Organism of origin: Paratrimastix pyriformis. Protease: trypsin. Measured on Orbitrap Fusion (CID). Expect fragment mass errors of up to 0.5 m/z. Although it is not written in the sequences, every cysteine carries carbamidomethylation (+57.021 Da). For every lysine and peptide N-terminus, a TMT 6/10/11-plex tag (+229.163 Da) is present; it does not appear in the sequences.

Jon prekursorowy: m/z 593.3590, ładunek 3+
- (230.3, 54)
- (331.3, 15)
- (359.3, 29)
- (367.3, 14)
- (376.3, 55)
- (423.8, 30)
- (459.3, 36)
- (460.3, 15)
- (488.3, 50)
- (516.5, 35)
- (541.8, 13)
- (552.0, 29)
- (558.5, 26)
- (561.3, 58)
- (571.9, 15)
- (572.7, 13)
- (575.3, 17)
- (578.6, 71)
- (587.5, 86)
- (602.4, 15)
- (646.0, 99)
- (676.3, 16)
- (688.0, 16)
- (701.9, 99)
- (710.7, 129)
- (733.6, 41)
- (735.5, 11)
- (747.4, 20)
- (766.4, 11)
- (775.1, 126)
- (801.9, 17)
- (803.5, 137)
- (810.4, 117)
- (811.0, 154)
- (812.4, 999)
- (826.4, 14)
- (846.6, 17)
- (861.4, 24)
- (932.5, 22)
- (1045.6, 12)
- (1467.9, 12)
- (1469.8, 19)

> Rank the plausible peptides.
EESTANALKK
Assignment confidence: very high

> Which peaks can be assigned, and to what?
y1 376.3, y3++ 423.8, y4++ 459.3, b2 488.3, y5++ 516.5, y6++ 552.0, b3 575.3, p-H2O+++ 587.5, y8++ 646.0, b9++ 701.9, y9++ 710.7, y2 733.6, b5 747.4, y3 846.6, b6 861.4, b7 932.5, b8 1045.6

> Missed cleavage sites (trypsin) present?
1, after K9.

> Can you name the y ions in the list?
y1, y2, y3, y4, y5, y6, y8 and y9.